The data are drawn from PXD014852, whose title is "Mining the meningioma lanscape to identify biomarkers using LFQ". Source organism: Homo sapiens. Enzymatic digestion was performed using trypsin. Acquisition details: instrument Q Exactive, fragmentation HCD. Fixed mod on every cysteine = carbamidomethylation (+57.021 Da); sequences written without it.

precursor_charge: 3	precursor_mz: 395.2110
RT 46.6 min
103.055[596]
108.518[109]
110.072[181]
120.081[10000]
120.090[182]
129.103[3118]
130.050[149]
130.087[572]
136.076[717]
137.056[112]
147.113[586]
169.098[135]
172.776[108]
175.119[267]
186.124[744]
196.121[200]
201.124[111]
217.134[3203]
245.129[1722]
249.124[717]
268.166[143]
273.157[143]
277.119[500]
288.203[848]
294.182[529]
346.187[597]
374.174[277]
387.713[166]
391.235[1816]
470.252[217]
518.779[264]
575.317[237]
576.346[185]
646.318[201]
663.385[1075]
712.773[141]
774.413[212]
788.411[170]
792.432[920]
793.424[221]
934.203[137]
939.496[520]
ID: FPFESGKPFK (99%)
Elemental formula: C59H82N12O14 | Calculated mass: 1182.6073 Da | Precursor mass error: +3.2 ppm | Intensity explained: 86% | Bonds covered: 7 of 9 | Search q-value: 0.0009 | Protein: Galectin-3 (LGALS3, P17931) | Protein's organism: Homo sapiens | Termini: one end was not made by the enzyme
Peak annotations:
- 147.113: y1 +K
- 294.182: y2 +F
- 391.235: y3 +P
- 196.121: y3²⁺
- 663.385: y6 +SGK
- 792.432: y7 +E
- 939.496: y8 +F
- 470.252: y8²⁺
- 518.779: y9²⁺ +P
- 346.187: y9³⁺
- 245.129: b2 +FP
- 129.103: y1-H2O
- 130.087: y1-NH3
- 774.413: y7-H2O
- 387.713: y7-H2O²⁺
- 217.134: a2
- 186.124: GK internal
- 249.124: FE-CO internal
- 273.157: SGK internal
- 277.119: FE internal
- 374.174: PFE internal
- 646.318: PFESGK internal
- 120.081: immonium F